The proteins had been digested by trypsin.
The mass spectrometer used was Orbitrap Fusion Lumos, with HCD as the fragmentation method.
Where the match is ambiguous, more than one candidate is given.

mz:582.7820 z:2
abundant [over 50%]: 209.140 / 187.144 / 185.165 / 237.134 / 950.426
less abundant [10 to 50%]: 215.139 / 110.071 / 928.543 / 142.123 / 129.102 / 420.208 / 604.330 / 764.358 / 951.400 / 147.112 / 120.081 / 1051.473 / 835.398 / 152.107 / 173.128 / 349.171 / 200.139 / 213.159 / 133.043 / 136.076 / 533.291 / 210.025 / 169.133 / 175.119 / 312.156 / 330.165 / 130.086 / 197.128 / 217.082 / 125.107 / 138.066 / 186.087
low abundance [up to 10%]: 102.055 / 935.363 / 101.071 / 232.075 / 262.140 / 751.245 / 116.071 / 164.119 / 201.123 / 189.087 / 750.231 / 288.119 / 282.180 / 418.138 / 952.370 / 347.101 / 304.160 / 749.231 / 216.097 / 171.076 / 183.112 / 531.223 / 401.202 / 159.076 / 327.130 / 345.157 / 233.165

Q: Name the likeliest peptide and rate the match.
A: LTDAC(+57.02)ALASDK
Posterior probability: 99%

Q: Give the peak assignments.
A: 187.144 [a2] | 950.426 [y9] | 215.139 [b2] | 129.102 [y1-H2O] | 420.208 [y4] | 604.330 [y6] | 764.358 [y7] | 147.112 [y1] | 1051.473 [y10] | 835.398 [y8] | 349.171 [y3] | 133.043 [imm C(cam)] | 533.291 [y5] | 312.156 [b3-H2O] | 330.165 [b3] | 130.086 [y1-NH3] | 197.128 [b2-H2O] | 262.140 [y2] | 288.119 [TDA internal] | 418.138 [DAC(+57.02)A internal] | 347.101 [DAC(+57.02) internal] | 401.202 [b4] | 345.157 [C(+57.02)AL internal]

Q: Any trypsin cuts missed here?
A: It has none.

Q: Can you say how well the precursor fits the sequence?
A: The error is +0.2 ppm relative to the theoretical m/z of 582.7819.

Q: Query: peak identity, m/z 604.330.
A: At m/z 604.330: y6, corresponding to the last 6 residues (ALASDK), charge 1+.